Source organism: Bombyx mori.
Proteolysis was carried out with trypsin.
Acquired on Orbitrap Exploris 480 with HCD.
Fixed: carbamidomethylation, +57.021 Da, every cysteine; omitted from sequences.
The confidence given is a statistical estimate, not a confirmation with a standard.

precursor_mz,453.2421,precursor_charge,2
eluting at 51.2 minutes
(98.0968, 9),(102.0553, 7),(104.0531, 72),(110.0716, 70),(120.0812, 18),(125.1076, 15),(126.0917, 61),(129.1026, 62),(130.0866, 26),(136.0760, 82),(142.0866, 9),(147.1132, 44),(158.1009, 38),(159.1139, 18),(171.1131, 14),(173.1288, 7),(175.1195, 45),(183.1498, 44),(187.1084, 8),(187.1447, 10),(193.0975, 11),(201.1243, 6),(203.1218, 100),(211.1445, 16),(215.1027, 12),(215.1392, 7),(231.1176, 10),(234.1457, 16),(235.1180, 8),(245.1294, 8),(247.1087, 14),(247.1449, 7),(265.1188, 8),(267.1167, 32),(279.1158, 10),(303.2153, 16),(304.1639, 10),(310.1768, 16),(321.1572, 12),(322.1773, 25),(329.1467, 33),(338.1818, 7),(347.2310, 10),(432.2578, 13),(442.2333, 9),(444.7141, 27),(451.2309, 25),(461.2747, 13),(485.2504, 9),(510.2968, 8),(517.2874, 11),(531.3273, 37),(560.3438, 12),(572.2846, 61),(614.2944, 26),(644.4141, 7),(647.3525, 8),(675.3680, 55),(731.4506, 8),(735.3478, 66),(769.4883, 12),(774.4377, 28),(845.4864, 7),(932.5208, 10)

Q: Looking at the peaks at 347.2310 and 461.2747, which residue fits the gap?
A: The observed gap, 114.0437, agrees with the residue mass of asparagine (N), 114.0429.

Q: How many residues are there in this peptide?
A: 8 amino acid residues.

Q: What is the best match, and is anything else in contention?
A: MVDVNLSK
Confidence in the match: almost certain

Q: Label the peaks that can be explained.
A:
104.0531  immonium M
129.1026  y1-H2O
130.0866  y1-NH3
147.1132  y1
203.1218  a2
231.1176  b2
234.1457  y2
329.1467  int. DVN
347.2310  y3
442.2333  int. DVNL
461.2747  y4
560.3438  y5
675.3680  y6
774.4377  y7
Probably mixed in: IPITSNSIVEKR (3+), giving y1 175.1195, b2 211.1445, y2 303.2153, y3 432.2578, y4 531.3273, y5 644.4141, y7 845.4864, y8 932.5208